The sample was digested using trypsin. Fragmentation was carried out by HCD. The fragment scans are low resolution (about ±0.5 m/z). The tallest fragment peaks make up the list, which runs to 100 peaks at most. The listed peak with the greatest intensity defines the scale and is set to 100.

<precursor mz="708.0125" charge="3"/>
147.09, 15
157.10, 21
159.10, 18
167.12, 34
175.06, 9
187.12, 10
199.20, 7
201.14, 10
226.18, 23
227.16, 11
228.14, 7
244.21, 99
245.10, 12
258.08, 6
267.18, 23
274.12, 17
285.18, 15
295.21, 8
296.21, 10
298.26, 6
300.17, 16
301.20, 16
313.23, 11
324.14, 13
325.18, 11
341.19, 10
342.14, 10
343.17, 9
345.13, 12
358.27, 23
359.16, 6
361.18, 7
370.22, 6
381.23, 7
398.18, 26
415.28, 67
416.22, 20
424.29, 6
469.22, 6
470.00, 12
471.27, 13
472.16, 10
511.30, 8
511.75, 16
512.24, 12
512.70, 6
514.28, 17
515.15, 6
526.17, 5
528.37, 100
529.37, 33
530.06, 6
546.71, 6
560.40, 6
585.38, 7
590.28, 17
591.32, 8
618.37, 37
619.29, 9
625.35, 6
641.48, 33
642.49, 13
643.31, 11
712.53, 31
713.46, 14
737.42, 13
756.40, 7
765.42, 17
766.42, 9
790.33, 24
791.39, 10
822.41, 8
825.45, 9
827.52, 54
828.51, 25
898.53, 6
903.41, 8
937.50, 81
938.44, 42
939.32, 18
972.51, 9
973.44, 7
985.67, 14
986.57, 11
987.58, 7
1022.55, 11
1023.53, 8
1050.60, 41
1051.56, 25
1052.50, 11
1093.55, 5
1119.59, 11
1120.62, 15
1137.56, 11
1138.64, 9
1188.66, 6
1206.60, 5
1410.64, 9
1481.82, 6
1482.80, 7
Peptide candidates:
1) FFEH(cam)FGDLSSADAILGNPK, likely
2) FFE(cam)HFGDLSSADAILGNPK, long shot
Too few site-determining ions to place the modification firmly.
Interpreted peaks under the best match:
y_1: 147.09
y_2-H2O: 226.18
y_2: 244.21
a_2: 267.18
b_2: 295.21
y_3: 358.27
y_3 isotope: 359.16
y_4: 415.28
y_4 isotope: 416.22
b_3: 424.29
b_7²⁺: 469.22
y_5: 528.37
y_5 isotope: 529.37
b_9-H2O²⁺: 560.40
b_4: 618.37
b_4 isotope: 619.29
y_6: 641.48
y_6 isotope: 642.49
y_7: 712.53
y_7 isotope: 713.46
a_5: 737.42
b_5: 765.42
b_5 isotope: 766.42
b_6: 822.41
y_8: 827.52
y_8 isotope: 828.51
y_9: 898.53
b_7: 937.50
b_7 isotope: 938.44
y_10: 985.67
a_8: 1022.55
b_8: 1050.60
b_8 isotope: 1051.56
b_9-H2O: 1119.59
b_9: 1137.56
b_9 isotope: 1138.64
b_10-H2O: 1206.60
b_12: 1410.64
b_13: 1481.82
b_13 isotope: 1482.80